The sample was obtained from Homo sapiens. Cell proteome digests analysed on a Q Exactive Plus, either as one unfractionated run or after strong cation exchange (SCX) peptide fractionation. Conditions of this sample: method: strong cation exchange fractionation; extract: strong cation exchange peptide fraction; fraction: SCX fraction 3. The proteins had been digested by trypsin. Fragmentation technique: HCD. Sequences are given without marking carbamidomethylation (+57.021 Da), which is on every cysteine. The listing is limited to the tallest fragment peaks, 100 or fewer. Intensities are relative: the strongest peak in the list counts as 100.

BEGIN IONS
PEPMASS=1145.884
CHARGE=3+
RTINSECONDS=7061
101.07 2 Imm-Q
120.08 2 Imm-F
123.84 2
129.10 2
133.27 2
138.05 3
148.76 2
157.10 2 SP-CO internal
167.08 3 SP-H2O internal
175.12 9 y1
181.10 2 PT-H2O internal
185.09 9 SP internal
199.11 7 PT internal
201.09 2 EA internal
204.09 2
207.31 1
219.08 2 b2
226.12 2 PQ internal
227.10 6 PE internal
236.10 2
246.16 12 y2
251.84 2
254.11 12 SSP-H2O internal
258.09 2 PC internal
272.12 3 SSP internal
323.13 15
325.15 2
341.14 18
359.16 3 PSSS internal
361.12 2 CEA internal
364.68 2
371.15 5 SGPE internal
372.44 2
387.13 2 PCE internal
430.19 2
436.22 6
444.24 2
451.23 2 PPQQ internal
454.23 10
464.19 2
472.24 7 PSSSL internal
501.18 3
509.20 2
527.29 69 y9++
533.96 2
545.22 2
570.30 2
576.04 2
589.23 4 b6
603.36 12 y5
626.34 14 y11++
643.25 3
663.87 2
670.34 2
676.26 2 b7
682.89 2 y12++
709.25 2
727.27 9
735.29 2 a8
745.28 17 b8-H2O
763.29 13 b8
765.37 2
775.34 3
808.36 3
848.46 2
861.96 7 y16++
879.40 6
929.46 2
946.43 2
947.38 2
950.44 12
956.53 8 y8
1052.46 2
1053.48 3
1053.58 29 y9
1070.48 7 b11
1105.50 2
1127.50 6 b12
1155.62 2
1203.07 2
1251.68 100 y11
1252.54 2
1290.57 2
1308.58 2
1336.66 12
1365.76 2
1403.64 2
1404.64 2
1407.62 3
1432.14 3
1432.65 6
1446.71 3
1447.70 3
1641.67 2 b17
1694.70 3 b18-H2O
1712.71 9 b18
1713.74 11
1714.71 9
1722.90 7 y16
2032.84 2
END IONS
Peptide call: SMSGPESSPPIGGPCEAAPSSSLPTPPQQPFIAR selected as M+1
Match confidence: 0.90
Other candidates: -
Formula: C148H232N40O50S2 | Share of listed intensity explained: 66% | Observed mass: 3434.630 Da (M+1 peak)